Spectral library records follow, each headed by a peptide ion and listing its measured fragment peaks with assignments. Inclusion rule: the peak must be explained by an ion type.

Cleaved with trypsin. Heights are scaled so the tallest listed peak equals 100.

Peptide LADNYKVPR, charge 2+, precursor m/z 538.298
136.076 91 immonium Y
157.134 73 a2+
158.093 6 y1-NH3+
159.076 6 int(AD-CO)
175.119 40 y1+
185.128 44 b2+
187.071 7 int(AD)
202.082 5 int(DN-CO)
230.077 24 int(DN)
250.119 14 int(NY-CO)
255.145 19 y2-NH3+
272.171 100 y2+
278.113 6 int(NY)
292.165 7 int(YK)
300.155 19 b3+
301.115 17 int(ADN)
331.704 10 y5++
371.240 59 y3+
380.210 10 y6-NH3++
388.724 27 y6++
414.198 6 b4+
437.725 7 y7-NH3++
446.237 34 y7++
464.177 5 int(ADNY)
481.756 53 y8++
499.335 86 y4+
662.398 55 y5+
759.414 13 y6-NH3+
776.442 41 y6+
874.439 19 y7-NH3+
891.468 68 y7+
945.480 13 y8-NH3+
962.502 29 y8+
Confidence: very high, 99%

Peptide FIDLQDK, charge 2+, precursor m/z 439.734
120.081 100 immonium F
129.102 9 y1-H2O+
130.087 3 y1-NH3+
147.113 6 y1+
201.123 13 int(ID-CO)
229.118 9 int(ID)
233.165 38 a2+
242.151 2 int(LQ)
244.093 7 int(QD)
261.161 3 b2+
262.139 14 y2+
357.177 3 int(DLQ)
372.188 7 y3-H2O+
373.171 11 y3-NH3+
390.200 6 y3+
472.203 2 int(DLQD)
503.282 9 y4+
601.286 2 y5-NH3+
618.309 23 y5+
731.394 7 y6+
Confidence: very high, 99%

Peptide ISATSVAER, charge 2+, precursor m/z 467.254
158.092 14 y1-NH3+
173.092 7 int(AT)
173.129 56 a2+
175.119 81 y1+
183.113 33 b2-H2O+
201.124 44 b2+
254.150 15 b3-H2O+
358.174 9 y3-NH3+
375.199 15 y3+
474.268 11 y4+
561.299 36 y5+
662.347 38 y6+
715.381 8 y7-H2O+
733.384 65 y7+
802.404 21 y8-H2O+
820.415 100 y8+
Confidence: very high, 99%

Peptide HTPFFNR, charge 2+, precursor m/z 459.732
120.081 17 immonium F
158.092 9 y1-NH3+
175.119 44 y1+
211.119 28 a2+
239.114 53 b2+
272.135 7 y2-NH3+
340.679 4 y5++
392.197 5 int(PFF)
419.201 4 y3-NH3+
436.231 9 y3+
450.726 18 parent-H2O++
583.297 12 y4+
663.325 11 y5-NH3+
680.351 100 y5+
781.401 11 y6+
Confidence: very high, 99%